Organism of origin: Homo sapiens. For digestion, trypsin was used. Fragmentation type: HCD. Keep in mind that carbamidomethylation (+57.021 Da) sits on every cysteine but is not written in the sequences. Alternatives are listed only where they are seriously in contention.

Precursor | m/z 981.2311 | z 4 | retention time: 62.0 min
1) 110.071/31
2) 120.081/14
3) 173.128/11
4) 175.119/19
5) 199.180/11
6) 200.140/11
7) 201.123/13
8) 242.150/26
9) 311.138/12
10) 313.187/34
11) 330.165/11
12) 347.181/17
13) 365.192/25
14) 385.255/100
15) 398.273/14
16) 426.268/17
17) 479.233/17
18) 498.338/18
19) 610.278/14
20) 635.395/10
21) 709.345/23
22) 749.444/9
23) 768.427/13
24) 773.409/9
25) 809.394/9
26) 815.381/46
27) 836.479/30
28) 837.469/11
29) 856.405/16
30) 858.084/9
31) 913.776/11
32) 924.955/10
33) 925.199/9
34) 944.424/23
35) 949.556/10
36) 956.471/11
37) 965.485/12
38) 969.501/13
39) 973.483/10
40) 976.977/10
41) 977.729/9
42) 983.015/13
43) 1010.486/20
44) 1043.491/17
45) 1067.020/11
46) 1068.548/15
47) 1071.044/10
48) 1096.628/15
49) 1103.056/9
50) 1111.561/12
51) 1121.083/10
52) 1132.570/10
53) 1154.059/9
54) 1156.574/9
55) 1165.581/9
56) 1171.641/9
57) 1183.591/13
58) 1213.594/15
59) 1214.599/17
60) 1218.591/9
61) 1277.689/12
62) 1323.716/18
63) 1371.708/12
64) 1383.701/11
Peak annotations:
110.07: Imm-H
120.08: Imm-F
173.13: int. LS-CO
175.12: y1
200.14: a2
201.12: int. LS
347.18: b3-H2O
365.19: b3
385.26: y3
479.23: b4
498.34: y4
610.28: b5
635.40: y5
709.35: b6
749.44: y6
809.39: b14 2+
836.48: y7
856.41: b7
913.78: y24 3+
949.56: y8
969.50: b8
976.98: precursor-NH3 4+
1010.49: b18 2+
1043.49: y18-NH3 2+
1067.02: b19 2+
1068.55: b9
1096.63: y9
1165.58: b10-H2O
1183.59: b10
Suggested sequence: NLHNMVFIVDPAHETTAELMNTAEM[Oxidation]FLSNHIPLR
Estimated confidence: 0.55
Next best: NLHNMVFIVDPAHETTAELM[Oxidation]NTAEMFLSNHIPLR, probability 0.45
Positional isomers that this scan does not fully resolve.